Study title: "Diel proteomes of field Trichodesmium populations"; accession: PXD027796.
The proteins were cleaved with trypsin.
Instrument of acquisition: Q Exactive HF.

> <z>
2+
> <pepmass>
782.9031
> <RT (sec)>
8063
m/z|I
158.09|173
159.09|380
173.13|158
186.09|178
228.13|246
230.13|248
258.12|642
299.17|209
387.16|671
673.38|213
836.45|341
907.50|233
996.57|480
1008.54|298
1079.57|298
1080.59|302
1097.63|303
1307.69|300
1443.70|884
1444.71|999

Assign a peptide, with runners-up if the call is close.
WAEVATAYGLQVEK
Confidence: very strong
Competing matches: none in contention

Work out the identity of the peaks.
y6 673.38 | y7 +Y 836.45 | y8 +A 907.50 | y9 +T 1008.54 | y10 +A 1079.57 | y12 +EV 1307.69 | b2 +WA 258.12 | b3 +E 387.16 | a2 230.13 | internal-QV 228.13 | internal-GLQ 299.17 | W immonium 159.09

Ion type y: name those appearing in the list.
y6, y7, y8, y9, y10 and y12.

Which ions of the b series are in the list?
b2 and b3.